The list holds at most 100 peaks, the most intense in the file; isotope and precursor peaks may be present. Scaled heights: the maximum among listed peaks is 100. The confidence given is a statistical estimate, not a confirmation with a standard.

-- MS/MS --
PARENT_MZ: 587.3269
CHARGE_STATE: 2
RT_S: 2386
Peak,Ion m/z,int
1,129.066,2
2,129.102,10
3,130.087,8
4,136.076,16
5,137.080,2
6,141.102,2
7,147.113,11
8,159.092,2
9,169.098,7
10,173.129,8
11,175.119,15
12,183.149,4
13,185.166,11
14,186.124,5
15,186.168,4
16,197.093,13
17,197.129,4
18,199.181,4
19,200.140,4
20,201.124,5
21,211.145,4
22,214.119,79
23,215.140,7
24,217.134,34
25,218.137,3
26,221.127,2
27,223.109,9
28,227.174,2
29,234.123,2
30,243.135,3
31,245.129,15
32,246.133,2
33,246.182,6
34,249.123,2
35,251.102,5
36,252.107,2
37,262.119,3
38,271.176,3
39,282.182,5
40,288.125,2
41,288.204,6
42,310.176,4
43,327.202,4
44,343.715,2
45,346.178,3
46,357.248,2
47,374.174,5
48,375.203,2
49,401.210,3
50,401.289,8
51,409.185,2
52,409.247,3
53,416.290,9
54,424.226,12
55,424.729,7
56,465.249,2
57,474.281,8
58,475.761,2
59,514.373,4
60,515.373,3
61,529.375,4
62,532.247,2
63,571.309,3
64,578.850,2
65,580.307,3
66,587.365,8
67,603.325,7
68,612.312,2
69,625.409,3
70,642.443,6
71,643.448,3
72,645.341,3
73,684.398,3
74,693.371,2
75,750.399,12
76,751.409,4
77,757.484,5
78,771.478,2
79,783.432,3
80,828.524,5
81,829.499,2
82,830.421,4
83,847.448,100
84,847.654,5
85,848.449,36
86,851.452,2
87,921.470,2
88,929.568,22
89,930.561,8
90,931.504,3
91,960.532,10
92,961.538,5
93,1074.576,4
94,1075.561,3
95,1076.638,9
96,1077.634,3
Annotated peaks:
ion	m/z
imm. W	159.092
y1	175.119
internal IP-CO	183.149
a2	186.124
b2-NH3	197.093
internal IP	211.145
b2	214.119
internal PF-CO	217.134
internal PF-CO isotope	218.137
internal PF	245.129
internal PF isotope	246.133
y2-NH3	271.176
y2	288.204
b3-NH3	310.176
b3	327.202
internal PFE	374.174
y6++	424.226
y6++ isotope	424.729
y3	474.281
y4	603.325
y5	750.399
y5 isotope	751.409
y6-NH3	830.421
y6	847.448
y6 isotope	848.449
y7	960.532
y7 isotope	961.538
y8	1074.576
Peptide: VNIPFEWLR, 99%
Chemical formula: C57H84N14O13
Calculated monoisotopic mass: 1172.6342 Da
Mass error: +4.3 ppm
Order not shown by the fragments: none

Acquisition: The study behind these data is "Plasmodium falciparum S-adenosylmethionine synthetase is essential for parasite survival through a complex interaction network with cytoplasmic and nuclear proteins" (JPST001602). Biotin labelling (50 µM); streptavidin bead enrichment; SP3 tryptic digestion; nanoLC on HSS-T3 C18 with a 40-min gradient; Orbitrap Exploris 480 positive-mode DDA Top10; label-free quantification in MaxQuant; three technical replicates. Experimental condition: organism: Plasmodium falciparum; strain: NF54; extract: streptavidin pull-down of biotinylated proteins; method: nanoLC-MS/MS Orbitrap Exploris 480 DDA positive mode. For digestion, trypsin was used. Tandem mass spectra were obtained by HCD.